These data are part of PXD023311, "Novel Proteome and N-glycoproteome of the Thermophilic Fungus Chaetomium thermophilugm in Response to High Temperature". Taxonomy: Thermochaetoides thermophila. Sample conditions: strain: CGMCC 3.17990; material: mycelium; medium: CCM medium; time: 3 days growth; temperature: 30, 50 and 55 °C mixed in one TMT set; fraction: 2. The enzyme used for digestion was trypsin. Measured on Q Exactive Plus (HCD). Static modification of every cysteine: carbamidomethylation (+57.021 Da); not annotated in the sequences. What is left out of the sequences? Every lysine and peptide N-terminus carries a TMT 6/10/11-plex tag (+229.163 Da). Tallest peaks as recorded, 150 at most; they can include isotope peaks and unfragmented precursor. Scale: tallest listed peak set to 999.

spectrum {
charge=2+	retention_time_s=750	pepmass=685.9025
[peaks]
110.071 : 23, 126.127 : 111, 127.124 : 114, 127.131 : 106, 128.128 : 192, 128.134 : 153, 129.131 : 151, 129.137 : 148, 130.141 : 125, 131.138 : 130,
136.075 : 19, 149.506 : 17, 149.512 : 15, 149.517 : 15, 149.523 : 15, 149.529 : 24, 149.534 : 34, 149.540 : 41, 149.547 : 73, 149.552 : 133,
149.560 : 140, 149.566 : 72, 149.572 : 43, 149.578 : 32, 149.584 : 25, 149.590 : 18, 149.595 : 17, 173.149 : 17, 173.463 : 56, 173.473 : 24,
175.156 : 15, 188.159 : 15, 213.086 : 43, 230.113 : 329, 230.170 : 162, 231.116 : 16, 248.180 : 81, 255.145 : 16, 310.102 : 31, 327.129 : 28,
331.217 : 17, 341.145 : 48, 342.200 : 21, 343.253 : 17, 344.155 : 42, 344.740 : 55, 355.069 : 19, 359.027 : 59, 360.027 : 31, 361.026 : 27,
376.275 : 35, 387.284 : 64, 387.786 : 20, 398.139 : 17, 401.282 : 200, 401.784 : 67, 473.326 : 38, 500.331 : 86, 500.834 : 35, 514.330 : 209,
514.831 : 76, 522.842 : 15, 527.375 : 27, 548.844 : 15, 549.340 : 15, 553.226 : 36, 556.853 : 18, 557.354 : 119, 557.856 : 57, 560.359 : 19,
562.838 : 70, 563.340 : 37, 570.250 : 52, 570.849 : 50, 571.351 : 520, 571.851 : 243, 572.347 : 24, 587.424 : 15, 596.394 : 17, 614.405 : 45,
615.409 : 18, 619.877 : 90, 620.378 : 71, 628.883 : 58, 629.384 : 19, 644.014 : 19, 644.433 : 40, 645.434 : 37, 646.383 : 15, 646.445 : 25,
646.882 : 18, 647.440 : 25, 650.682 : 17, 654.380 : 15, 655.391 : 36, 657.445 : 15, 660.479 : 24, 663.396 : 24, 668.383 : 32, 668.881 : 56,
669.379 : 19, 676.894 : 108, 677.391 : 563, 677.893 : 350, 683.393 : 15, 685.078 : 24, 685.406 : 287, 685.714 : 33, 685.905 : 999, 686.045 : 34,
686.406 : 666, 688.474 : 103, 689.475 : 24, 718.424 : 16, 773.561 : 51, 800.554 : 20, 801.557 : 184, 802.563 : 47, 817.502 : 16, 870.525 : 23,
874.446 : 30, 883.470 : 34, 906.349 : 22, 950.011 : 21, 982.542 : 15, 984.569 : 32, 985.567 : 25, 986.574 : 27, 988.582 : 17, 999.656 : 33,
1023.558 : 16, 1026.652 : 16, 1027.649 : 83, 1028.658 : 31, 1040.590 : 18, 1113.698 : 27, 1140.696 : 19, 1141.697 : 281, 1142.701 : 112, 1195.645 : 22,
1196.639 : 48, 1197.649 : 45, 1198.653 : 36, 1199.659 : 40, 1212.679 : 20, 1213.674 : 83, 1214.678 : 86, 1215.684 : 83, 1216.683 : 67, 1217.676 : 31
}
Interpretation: TKLPENPN
Reliability: 98%
Close rivals: n/a
Elemental formula: C55[13C]8H105N13[15N]2O18
Share of listed intensity explained: 64%
Backbone bonds with an ion: 6 of 7
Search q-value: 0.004
Protein's organism: Chaetomium thermophilum
Precursor neutral mass: 1369.790 Da
Termini: one end was not made by the enzyme
Stretches of unproven order: P4-E5
Labelled peaks:
y2 230.113
y3 344.155
y5 570.250
y7 1040.590
b1 331.217
b2 688.474
b3 801.557
b5 1027.649
b5 2+ 514.330
b6 1141.697
b6 2+ 571.351
b7 2+ 619.877
y2-NH3 213.086
y3-NH3 327.129
y5-NH3 553.226
y7-NH3 1023.558
b6-NH3 2+ 562.838
a2 660.479
a3 773.561
a5 999.656
a6 1113.698
prec-H2O 2+ 676.894
prec-NH3 2+ 677.391
prec 2+ 685.905
int PEN 341.145
tag ion 230.170
reporter ion 126.127
reporter ion 127.124
reporter ion 127.131
reporter ion 128.128
reporter ion 128.134
reporter ion 129.131
reporter ion 129.137
reporter ion 130.141
reporter ion 131.138
y2 iso1 231.116
b5 2+ iso1 514.831
b6-NH3 2+ iso1 563.340
b6 2+ iso1 571.851
b6 2+ iso2 572.347
b7 2+ iso1 620.378
prec-NH3 2+ iso1 677.893
prec 2+ iso1 686.406
b2 iso1 689.475
b3 iso1 802.563
b5 iso1 1028.658
b6 iso1 1142.701